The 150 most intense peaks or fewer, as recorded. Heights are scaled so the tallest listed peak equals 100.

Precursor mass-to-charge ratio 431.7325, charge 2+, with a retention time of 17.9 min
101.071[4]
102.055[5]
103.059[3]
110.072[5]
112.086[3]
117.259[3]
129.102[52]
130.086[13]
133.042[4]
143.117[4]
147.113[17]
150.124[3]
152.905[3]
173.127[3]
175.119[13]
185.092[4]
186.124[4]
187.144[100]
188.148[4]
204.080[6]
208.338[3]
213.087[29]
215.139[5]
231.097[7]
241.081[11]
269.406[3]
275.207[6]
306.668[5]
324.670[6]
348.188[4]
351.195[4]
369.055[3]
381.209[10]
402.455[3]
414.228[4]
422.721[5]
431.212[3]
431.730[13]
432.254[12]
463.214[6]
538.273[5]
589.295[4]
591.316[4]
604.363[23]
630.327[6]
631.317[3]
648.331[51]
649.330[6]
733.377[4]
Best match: TLGKDNSK (probable, 90%)
Calculated monoisotopic mass: 861.4556 Da | Precursor error: -6.0 ppm | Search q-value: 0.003 | Observed mass: 861.450 Da | Residues the ladder does not order: N6-S7
Identified fragments:
y1 147.11
y3 348.19
y4 463.21
y5 591.32
y6 648.33
y6²⁺ 324.67
y7²⁺ 381.21
b2 215.14
y1-H2O 129.10
y1-NH3 130.09
y6-H2O 630.33
a2 187.14
GK internal 186.12
a2+i 188.15
y6+i 649.33

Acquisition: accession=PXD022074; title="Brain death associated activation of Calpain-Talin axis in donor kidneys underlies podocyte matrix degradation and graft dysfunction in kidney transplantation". The sample was prepared from Homo sapiens. Sample details: run type: fraction series; material: kidney cortex biopsy, pooled; fraction: gel slice 15. The enzyme used for digestion was trypsin. Mass spectrometer: Q Exactive HF.